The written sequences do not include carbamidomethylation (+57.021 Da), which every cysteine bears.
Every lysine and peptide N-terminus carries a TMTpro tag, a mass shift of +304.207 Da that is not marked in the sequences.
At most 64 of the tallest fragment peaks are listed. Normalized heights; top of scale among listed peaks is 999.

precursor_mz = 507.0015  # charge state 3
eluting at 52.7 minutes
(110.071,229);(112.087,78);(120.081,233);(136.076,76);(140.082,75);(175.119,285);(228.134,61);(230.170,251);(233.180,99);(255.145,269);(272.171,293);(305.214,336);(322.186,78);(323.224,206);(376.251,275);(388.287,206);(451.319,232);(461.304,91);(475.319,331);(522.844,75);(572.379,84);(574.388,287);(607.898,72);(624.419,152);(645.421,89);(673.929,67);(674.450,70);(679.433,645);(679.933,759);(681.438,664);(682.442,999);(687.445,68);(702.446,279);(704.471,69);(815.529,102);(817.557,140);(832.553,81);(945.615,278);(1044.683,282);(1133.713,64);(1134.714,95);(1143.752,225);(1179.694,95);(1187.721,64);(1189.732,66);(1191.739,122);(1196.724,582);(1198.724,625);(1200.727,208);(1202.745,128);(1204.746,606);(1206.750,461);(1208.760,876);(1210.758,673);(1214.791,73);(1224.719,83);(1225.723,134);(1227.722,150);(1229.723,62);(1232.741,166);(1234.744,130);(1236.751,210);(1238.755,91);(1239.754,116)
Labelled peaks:
- 175.12: y1 +R
- 272.17: y2 +P
- 704.47: y3 +K
- 817.56: y4 +L
- 945.62: y5 +Q
- 1044.68: y6 +V
- 522.84: y6^2
- 1143.75: y7 +V
- 572.38: y7^2
- 376.25: b1 +A
- 475.32: b2 +V
- 574.39: b3 +V
- 702.45: b4 +Q
- 815.53: b5 +L
- 624.42: b6^2 +K
- 255.15: y2-17
- 687.45: y3-17
- 674.45: a4
- 112.09: Imm-R-17
- 305.21: cleaved tag
Best hit: AVVQLKPR (99%)
PTMs: only the fixed ones | Calculated monoisotopic mass: 1517.9903 Da | Mass error: -5.0 ppm | Share of listed intensity explained: 26% | Bonds covered: 7 of 7 | Protein match: Plectin (PLEC, Q15149) | Residues the ladder does not order: none

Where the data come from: Material from Homo sapiens was analysed. enzyme=trypsin. Spectra from Orbitrap Exploris 480, fragmentation method HCD.